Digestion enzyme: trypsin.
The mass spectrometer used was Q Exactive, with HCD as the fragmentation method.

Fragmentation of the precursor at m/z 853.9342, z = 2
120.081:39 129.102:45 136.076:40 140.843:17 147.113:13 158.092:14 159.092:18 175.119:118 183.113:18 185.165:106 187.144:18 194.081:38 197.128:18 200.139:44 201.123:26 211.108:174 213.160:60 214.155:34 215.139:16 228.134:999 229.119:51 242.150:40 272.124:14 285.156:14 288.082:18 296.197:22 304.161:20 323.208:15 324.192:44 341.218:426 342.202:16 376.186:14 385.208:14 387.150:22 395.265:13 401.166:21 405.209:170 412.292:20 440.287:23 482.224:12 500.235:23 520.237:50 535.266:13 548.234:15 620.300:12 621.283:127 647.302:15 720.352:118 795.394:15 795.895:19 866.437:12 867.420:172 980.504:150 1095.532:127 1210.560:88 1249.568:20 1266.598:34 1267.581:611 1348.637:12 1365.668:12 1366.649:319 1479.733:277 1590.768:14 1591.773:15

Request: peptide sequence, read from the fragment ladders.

The precursor sits at m/z 853.9342 with charge 2+, so the neutral mass is 1705.854 Da.

y ladder, starting at 19.018 for water plus a proton, read from the C-terminus:
y1 175.119: +156.101 = R
y2 304.161: +129.042 = E
y3 405.209: +101.048 = T
y4 520.237: +115.028 = perhaps D
y5 621.283: +101.046 = T
y6 720.352: +99.069 = V
y7 867.420: +147.068 = F
y8 980.504: +113.084 = L/I
y9 1095.532: +115.028 = D
y10 1210.560: +115.028 = D
y11 1267.581: +57.021 = G
y12 1366.649: +99.068 = V
y13 1479.733: +113.084 = L/I
Intact peptide (MH+) less the final y ion: 227.13 = possibly A + R, or L/I + N, or Q + V

We read the b series from the N-terminus, starting from a proton (1.007):
b2 228.134: +227.127 = possibly A + R, or L/I + N, or Q + V
b3 341.218: +113.084 = L/I
b4 440.287: +99.069 = V

Putting the steps together: <gap 227.127>LVGDDLFVT<gap 115.028>TER. This is not a full sequence. I and L are not distinguished.

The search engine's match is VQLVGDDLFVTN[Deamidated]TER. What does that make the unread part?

VQ weighs 227.127, for the gap of 227.127.
N[Deamidated] weighs 115.027, for the gap of 115.028.
The whole peptide comes to 1705.852 Da, against 1705.854 measured.

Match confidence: confident
Ions assigned: b(2) (228.134), y(11) (1267.581), b(3) (341.218), y(12) (1366.649), y(13) (1479.733), b(2)-17 (211.108), y(7) (867.420), y(3) (405.209), y(8) (980.504), y(5) (621.283), y(9) (1095.532), y(6) (720.352), y(1) (175.119), int LV-28 (185.165), y(10) (1210.560), int LV (213.160), int DL (229.119), y(4) (520.237), b(3)-17 (324.192), a(2) (200.139), int QL (242.150), F immonium (120.081), int QL-28 (214.155), int VT (201.123), b(4) (440.287), int VGDD (387.150), int GDDL (401.166), y(2) (304.161), a(4) (412.292), y(11)-18 (1249.568), y(14)-18^2+ iso1 (795.895), int GDD (288.082), int VT-18 (183.113), b(3)-18 (323.208), y(14)-17 iso1 (1591.773), y(14)-18^2+ (795.394), int DLF (376.186), int LVGD (385.208), y(1)-17 (158.092), int VGD (272.124), y(14)-17 (1590.768), y(12)-18 (1348.637)